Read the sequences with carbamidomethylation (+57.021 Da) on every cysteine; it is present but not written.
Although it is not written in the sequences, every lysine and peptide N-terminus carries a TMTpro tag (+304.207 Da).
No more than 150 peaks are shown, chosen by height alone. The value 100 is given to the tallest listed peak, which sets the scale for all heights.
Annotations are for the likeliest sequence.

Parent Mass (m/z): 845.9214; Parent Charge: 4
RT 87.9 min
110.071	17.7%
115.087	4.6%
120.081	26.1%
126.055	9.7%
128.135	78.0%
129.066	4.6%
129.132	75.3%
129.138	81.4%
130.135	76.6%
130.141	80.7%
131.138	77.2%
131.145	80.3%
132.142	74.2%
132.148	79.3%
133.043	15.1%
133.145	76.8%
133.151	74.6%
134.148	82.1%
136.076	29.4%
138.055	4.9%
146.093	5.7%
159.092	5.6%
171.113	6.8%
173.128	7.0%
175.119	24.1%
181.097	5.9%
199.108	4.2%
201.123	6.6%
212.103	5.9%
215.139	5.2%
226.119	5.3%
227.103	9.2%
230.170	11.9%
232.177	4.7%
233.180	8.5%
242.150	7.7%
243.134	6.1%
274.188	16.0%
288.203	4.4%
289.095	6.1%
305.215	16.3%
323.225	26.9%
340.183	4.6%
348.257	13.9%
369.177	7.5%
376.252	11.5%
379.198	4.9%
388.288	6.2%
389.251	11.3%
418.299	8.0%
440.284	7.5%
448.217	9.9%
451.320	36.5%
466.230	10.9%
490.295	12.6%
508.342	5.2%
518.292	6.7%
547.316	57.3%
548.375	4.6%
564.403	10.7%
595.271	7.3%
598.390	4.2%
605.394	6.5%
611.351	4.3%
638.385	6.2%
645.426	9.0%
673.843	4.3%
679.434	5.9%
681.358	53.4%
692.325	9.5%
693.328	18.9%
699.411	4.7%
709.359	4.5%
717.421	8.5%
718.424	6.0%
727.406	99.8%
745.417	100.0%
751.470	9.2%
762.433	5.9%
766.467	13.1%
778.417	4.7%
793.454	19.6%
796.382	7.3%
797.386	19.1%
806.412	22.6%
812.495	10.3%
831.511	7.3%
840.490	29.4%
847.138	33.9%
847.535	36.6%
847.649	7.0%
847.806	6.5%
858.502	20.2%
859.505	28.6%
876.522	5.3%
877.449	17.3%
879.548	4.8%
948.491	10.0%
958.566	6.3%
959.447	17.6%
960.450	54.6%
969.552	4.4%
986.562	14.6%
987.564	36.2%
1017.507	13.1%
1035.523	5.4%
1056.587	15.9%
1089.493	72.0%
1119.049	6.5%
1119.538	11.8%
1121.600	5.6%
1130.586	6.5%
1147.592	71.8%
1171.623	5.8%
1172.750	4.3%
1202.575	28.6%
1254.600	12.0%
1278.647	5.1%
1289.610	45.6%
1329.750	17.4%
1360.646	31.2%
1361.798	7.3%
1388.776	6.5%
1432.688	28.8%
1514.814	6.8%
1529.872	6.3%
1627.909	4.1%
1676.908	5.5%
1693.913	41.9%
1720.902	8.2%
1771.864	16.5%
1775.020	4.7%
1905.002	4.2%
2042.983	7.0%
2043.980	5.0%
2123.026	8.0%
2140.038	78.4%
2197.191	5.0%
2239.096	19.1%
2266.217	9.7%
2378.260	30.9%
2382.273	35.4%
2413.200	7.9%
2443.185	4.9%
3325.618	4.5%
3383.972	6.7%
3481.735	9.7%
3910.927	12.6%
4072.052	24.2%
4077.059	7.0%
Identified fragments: 128.135: reporter ion | 129.132: reporter ion | 129.138: reporter ion | 130.135: reporter ion | 130.141: reporter ion | 131.138: reporter ion | 131.145: reporter ion | 132.142: reporter ion | 132.148: reporter ion | 133.043: imm. C(cam) | 133.145: reporter ion | 133.151: reporter ion | 134.148: reporter ion | 136.076: imm. Y | 175.119: y1 | 212.103: int GGP | 288.203: y2 | 305.215: cleaved tag | 348.257: a1 | 369.177: int PPSS | 376.252: b1 | 379.198: int PPPS | 389.251: y3 | 466.230: int PPPSS | 490.295: b3 | 518.292: y4 | 547.316: b4 | 595.271: int PPSSPE | 681.358: y5 | 717.421: a6 | 718.424: a6 13C | 727.406: b6-H2O | 745.417: b6 | 796.382: y6 | 840.490: b7-H2O | 858.502: b7 | 958.566: a8 | 959.447: y7 | 986.562: b8 | 1360.646: y24-NH3²⁺
Proposed sequence: AGGGPTLQCPPPSSPEIAASLEYDYETIR, fairly high
Chemical formula: C142[13C]7H231N35[15N]2O50S; Calculated monoisotopic mass: 3379.6567 Da; Precursor error: -0.1 ppm; Intensity explained: 51%; Bond coverage: 13 of 28; Source protein: Leukocyte receptor cluster member 4 (Mboat7, B5DFK0); Location: 272-300; Residues the ladder does not order: P5-T6, C9-E22

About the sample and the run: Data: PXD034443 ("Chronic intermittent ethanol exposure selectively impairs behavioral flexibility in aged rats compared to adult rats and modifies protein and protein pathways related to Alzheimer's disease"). Origin (species): Rattus norvegicus. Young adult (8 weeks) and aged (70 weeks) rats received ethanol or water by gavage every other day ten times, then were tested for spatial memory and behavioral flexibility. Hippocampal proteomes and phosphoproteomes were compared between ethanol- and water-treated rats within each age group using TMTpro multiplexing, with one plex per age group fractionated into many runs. Sample conditions: material: hippocampus; time: aged (70 weeks old at start); tmt mix: ethanol gavage and water gavage rats; fraction: 15. Enzyme: trypsin. For these measurements the instrument was Q Exactive HF.